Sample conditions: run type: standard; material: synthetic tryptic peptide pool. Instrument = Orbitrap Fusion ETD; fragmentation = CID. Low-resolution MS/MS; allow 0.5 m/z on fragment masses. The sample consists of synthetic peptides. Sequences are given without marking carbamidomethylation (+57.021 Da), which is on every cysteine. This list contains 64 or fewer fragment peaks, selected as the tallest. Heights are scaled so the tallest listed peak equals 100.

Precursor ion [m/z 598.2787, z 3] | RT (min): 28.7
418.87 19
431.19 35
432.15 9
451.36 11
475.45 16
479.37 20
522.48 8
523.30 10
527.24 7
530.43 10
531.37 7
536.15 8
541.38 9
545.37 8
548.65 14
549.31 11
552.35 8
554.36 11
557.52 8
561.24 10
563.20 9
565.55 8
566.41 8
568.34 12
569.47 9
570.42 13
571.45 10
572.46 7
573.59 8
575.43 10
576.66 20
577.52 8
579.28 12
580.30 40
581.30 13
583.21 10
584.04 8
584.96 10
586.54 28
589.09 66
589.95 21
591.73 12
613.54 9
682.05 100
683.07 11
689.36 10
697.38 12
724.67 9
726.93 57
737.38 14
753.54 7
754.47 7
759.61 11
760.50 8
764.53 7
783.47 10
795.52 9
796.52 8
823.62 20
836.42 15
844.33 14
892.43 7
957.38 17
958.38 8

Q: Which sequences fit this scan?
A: HILDGGSGVIM[+15.9949]EHPGEE [99%]

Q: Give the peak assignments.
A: b9++ at 418.87 | y4+ at 431.19 | y4+ 13C at 432.15 | b10++ at 475.45 | y8++ or b4+ at 479.37 | b5+ at 536.15 | y10++ at 557.52 | y5+ at 568.34 | b12++ at 613.54 | b13++ at 682.05 | y6+ at 697.38 | b8+ at 737.38 | b16++ at 823.62 | b9+ at 836.42 | y7+ at 844.33 | y8+ at 957.38 | y8+ 13C at 958.38

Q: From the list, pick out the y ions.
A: y4, y5, y6, y7, y8 and y10.

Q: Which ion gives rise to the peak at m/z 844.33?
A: The ion at m/z 844.33 is y7+, corresponding to the last 7 residues (MEHPGEE), charge 1+.

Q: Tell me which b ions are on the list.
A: b5, b8, b9, b10, b12, b13 and b16.

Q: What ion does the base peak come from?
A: You are looking at b13++ at m/z 682.05, which corresponds to the first 13 residues (HILDGGSGVIMEH), charge 2+.